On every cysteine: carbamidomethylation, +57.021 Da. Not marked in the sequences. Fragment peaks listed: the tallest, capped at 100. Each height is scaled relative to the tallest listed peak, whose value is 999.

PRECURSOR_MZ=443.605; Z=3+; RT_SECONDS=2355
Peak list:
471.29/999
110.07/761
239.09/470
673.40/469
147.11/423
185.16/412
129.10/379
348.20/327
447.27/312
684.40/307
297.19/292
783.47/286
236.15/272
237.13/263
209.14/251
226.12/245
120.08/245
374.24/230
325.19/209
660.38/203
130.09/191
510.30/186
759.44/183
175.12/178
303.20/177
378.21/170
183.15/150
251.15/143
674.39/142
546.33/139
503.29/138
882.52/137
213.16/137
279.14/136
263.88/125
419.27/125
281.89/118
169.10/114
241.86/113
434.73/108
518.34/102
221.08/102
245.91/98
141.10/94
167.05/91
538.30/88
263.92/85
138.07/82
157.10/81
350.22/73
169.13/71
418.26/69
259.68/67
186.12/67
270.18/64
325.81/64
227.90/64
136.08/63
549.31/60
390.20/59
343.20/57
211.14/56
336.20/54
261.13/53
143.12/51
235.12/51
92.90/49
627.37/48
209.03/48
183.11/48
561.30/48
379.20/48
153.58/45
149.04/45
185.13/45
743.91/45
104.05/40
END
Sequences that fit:
* VPIHVVGGVPAGVK 99%
Modifications: none | Calculated monoisotopic mass: 1327.7976 Da | Intensity explained: 49% | Protein's organism: Nitrospira moscoviensis | Neutral mass: 1327.793 Da
Ion assignments: 110.07: imm(H) | 129.10: y1-H2O | 130.09: y1-NH3 | 147.11: y1 | 169.13: a2 | 226.12: int(PAG) | 236.15: y5++ | 303.20: y3 | 325.19: int(GVPA) | 336.20: int(HVV) | 348.20: int(PIH) | 350.22: int(IHV) | 374.24: y4 | 419.27: a4 | 447.27: b4 | 471.29: y5 | 510.30: y11++ | 518.34: a5 | 546.33: b5 | 627.37: y7 | 684.40: y8 | 759.44: b8 | 783.47: y9 | 882.52: y10
Likely interfering peptide: LVGILTNR [z=2] - 175.12: y1 | 213.16: b2 | 270.18: b3 | 390.20: y3 | 503.29: y4 | 673.40: y6

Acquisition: The sample comes from Nitrospira moscoviensis. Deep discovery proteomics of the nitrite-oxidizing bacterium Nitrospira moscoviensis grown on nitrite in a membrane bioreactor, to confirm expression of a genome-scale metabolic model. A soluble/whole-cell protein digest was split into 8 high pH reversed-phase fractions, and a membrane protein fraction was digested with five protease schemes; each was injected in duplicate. Recorded for this sample: run type: fraction series; strain: M-1; genome: NZ_CP011801.1; material: cells; medium: NOB mineral salts medium with nitrite; setting: membrane bioreactor, steady state; extract: soluble protein fraction, high pH reversed-phase fractionated; fraction: high pH fraction 6. The digest was prepared with trypsin. The instrument was Q Exactive.